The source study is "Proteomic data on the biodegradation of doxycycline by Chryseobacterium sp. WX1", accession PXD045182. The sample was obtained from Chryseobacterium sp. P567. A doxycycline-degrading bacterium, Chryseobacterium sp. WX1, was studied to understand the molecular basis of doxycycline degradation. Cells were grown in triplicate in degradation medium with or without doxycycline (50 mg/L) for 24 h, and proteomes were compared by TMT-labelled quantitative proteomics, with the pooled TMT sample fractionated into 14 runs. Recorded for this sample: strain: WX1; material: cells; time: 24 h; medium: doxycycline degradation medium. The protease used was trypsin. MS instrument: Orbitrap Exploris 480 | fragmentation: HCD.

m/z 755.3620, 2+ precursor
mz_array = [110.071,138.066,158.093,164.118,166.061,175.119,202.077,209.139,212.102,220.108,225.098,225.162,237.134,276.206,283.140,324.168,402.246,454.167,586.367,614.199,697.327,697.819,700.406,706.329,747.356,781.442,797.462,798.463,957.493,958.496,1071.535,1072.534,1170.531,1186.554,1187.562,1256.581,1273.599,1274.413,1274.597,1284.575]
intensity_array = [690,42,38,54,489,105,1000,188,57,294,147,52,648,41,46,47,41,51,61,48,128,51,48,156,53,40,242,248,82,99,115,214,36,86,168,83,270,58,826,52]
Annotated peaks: 110.071 immonium H, 158.093 y1-17, 175.119 y1, 209.139 a2, 212.102 int(PN), 225.098 int(HS), 237.134 b2, 283.140 int(PNA), 324.168 b3, 402.246 y3, 454.167 b8-17(2+), 586.367 y5, 700.406 y6, 797.462 y7, 798.463 y7 M+1, 957.493 y8, 958.496 y8 M+1, 1071.535 y9, 1186.554 y10, 1273.599 y11
Leading candidate: VHSDNC[Carbamidomethyl]PNAINLR (99%)
Modifications: carbamidomethylation on C6; Chemical formula: C61H100N22O21S; Theoretical neutral mass: 1508.7154 Da; Mass error: -3.9 ppm; Residues the ladder does not order: V1-H2, A9-I10, N11-L12